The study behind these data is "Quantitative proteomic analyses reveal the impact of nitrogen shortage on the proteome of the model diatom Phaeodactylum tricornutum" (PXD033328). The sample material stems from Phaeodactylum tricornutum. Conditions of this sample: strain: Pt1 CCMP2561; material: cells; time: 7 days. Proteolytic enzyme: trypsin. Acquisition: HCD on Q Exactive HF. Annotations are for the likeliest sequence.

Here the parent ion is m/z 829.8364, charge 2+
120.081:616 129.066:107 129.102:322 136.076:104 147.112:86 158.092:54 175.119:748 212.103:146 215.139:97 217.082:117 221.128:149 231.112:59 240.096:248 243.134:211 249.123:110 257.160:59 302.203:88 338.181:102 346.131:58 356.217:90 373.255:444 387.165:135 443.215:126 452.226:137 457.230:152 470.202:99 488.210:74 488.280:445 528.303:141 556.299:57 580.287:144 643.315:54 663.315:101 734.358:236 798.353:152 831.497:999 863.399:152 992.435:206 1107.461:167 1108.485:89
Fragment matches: 175.119 y1; 338.181 y2; 452.226 y3; 580.287 y4; 798.353 y6; 240.096 b2; 387.165 b3; 488.210 b4; 158.092 y1-NH3; 663.315 y5-CH4SO; 734.358 y6-CH4SO; 863.399 y7-CH4SO; 992.435 y8-CH4SO; 1107.461 y9-CH4SO; 470.202 b4-H2O; 212.103 a2; 120.081 imm. F; 136.076 imm. Y
Candidate: (-17.03)-QQFTDEEAM(+15.99)QNYR, 90%
Modifications: cyclisation to pyroglutamate on the N-terminus and oxidation on M9 | Molecular formula: C69H99N19O27S | Backbone bonds with an ion: 8 of 12 | Organism: Phaeodactylum tricornutum | Order taken from the database: Q1-Q2, D5-E7, A8-M9